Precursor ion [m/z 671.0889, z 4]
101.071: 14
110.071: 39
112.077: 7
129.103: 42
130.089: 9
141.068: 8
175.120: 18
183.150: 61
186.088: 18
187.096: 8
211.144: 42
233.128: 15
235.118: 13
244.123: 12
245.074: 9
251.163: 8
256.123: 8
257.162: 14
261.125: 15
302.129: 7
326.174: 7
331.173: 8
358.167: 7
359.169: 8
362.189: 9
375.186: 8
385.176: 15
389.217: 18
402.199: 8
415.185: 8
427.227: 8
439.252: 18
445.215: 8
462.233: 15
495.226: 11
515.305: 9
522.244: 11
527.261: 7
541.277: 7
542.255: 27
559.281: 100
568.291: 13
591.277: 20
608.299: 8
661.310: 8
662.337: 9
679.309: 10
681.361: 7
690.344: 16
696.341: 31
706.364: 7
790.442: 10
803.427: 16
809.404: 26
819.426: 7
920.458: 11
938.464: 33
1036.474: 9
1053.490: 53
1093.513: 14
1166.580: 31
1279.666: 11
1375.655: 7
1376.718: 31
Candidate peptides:
1. GAGVSMPYKSDVIPLIDELHPSAER - high
PTMs: none
Elemental formula: C118H189N31O38S
Bond coverage: 11 of 24
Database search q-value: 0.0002
Protein's organism: Corynebacterium glutamicum
Observed mass: 2680.326 Da
Order not fixed by the main ion series: G1-G3, V4-D11, V12-I13, E18-L19, S22-E24
Labelled peaks:
y1	175.120
y4	462.233
y5	559.281
y6	696.341
y8	938.464
y9	1053.490
y9²⁺	527.261
y10	1166.580
y11	1279.666
y11³⁺	427.227
y12	1376.718
b3	186.088
b11	1093.513
y3-NH3	358.167
y5-H2O	541.277
y5-NH3	542.255
y6-NH3	679.309
y8-H2O	920.458
y9-NH3	1036.474
a2	101.071
int IP-CO	183.150
int IP	211.144
int PY-CO	233.128
int HP	235.118
int PY	261.125
int PYK	389.217
int PYKSD	591.277
int PYKSDV	690.344
immonium H	110.071

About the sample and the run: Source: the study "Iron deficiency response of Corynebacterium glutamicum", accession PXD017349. The biological source of the sample is Corynebacterium glutamicum ATCC 13032. Sample conditions: strain: ATCC 13032; genotype: wild type; material: cells; medium: glucose minimal medium; time: late exponential phase; treatment: regular iron; dose: 36 µM iron. Proteolysis: trypsin. Data acquired on TripleTOF 6600.